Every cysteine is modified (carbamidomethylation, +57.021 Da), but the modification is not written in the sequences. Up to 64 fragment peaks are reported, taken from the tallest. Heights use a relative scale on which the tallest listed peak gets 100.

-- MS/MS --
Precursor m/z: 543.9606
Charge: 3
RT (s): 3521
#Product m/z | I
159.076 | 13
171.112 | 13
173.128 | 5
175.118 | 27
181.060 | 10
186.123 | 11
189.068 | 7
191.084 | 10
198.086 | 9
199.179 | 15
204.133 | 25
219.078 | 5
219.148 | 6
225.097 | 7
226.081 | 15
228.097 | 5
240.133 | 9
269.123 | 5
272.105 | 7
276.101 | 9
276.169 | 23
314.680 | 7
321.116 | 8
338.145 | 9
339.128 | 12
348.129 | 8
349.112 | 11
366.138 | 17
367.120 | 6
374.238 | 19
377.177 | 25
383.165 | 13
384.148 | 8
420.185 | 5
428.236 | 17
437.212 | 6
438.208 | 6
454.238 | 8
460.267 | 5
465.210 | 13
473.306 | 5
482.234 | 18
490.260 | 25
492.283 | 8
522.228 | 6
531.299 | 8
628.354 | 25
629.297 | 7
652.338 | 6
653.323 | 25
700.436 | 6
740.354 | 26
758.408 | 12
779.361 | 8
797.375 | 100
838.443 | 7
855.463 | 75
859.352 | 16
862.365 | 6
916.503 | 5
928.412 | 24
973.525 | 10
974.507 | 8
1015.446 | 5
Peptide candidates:
1. QNGTVFKPGNNVGIGK - 90%
Elemental formula: C71H116N22O22
Error: -2.1 ppm
Share of listed intensity explained: 28%
Neutral mass: 1628.860 Da
Order taken from the database: Q1-F6, G9-N11, G13-I14, G15-K16
Peak labels: y(2)-H2O+ = 186.12 | y(2)+ = 204.13 | b(2)-H2O+ = 225.10 | b(2)-NH3+ = 226.08 | int. PGN = 269.12 | y(4)+ = 374.24 | b(4)-H2O+ = 383.17 | b(4)-NH3+ = 384.15 | y(9)++ = 428.24 | y(5)+ = 473.31 | b(5)-H2O+ = 482.23 | y(10)++ = 492.28 | b(6)-H2O+ = 629.30 | y(8)+ = 758.41 | y(9)-NH3+ = 838.44 | y(9)+ = 855.46

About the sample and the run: The sample was digested using trypsin. Data acquired on Q Exactive.